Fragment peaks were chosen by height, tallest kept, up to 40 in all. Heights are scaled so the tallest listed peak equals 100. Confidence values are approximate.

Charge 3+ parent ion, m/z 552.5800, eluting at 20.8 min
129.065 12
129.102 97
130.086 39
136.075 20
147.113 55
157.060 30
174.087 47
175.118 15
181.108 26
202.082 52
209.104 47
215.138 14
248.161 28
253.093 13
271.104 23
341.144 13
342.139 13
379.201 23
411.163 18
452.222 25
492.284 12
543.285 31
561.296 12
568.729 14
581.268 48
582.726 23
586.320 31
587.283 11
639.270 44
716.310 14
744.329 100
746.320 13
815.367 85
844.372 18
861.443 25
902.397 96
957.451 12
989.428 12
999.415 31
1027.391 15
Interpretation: HASDLDNC(+57.02)NHLMTK
P(correct): 0.99
Formula: C66H106N22O24S2
Theoretical neutral mass: 1654.7192 Da
Explained intensity: 34%
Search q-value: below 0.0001
Precursor neutral mass: 1654.718 Da
Residues the ladder does not order: H1-A2, S3-D4, L5-D6, N7-N9
Fragment matches:
y1-H2O: 129.102
y1-NH3: 130.086
y1: 147.113
a2: 181.108
b2: 209.104
y2: 248.161
y3: 379.201
b4: 411.163
y4: 492.284
b10++: 582.726
b6: 639.270
b9: 1027.391

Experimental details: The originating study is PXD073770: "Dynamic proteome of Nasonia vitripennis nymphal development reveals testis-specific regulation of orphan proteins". The specimen is from Nasonia vitripennis. The protein sample was treated with trypsin for digestion. For these measurements the instrument was Q Exactive HF.